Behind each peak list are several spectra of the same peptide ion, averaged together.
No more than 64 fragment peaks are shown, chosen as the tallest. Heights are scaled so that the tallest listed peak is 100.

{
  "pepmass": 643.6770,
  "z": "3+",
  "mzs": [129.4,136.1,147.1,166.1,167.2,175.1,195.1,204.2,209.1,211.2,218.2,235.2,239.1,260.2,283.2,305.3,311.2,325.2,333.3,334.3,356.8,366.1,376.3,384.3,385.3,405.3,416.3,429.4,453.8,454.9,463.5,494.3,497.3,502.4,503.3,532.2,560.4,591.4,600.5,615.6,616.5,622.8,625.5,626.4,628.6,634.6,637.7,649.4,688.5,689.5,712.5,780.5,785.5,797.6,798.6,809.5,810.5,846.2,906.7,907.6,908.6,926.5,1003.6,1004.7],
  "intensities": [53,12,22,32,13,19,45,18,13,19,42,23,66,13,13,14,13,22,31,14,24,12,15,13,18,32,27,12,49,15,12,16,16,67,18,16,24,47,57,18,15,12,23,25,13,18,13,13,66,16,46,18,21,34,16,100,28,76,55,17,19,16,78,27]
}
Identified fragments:
- y1 +K, 147.1
- y2 +G, 204.2
- y3 +T, 305.3
- y4 +A, 376.3
- y7 +PAA, 615.6
- y8 +P, 712.5
- y8++, 356.8
- y9 +P, 809.5
- y9++, 405.3
- y10 +P, 906.7
- y10++, 453.8
- y11 +P, 1003.6
- y11++, 502.4
- y16++, 797.6
- y17++ +P, 846.2
- b2 +HT, 239.1
- b8, 926.5
- b7-H2O, 780.5
- b8-H2O, 908.6
- b11-H2O++, 600.5
- a2, 211.2
- parent-H2O+++, 637.7
- y9 M+1, 810.5
- y10 M+1, 907.6
- y11 M+1, 1004.7
Top candidate: HTPPPHMKPPPPPAAATGK - 99%
Explained intensity: 52%; Backbone bonds with an ion: 11 of 18; Stretches of unproven order: H1-T2, P4-K8, P13-A15

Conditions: Sample origin: Zea mays. Precursors were fragmented using HCD. MS2 resolution: low (0.5 m/z tolerance).